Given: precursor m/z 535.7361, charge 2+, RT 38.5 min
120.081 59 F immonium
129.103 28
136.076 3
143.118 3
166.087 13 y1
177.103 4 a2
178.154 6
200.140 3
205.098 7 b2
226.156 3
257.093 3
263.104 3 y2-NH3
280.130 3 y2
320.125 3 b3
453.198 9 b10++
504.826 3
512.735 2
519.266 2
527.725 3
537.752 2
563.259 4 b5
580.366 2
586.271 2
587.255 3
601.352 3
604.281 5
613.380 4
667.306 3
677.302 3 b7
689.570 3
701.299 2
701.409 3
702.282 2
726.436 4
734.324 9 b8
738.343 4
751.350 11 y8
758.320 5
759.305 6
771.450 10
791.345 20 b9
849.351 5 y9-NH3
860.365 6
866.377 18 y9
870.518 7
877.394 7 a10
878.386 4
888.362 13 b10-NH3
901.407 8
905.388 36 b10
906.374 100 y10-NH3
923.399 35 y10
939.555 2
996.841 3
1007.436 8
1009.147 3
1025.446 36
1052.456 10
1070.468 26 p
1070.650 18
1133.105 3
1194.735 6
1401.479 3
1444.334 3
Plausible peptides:
1) FGDSRGGGGNF (firm)
Error: -0.1 ppm; Protein's organism: Homo sapiens; Measured neutral mass: 1069.458 Da; Stretches of unproven order: S4-R5

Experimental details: The specimen is from Homo sapiens. Immunopeptidomics of the human ECN90 beta-cell line, resting or exposed to interferon-alpha, to see how the cytokine changes the HLA class I peptide repertoire. Only interferon-alpha-treated runs are present in this subset, with biological replicates split into odd and even HPLC fractions. Keep in mind that nobody digested this sample with a protease before measuring it. The experiment used Q Exactive HF as its mass spectrometer.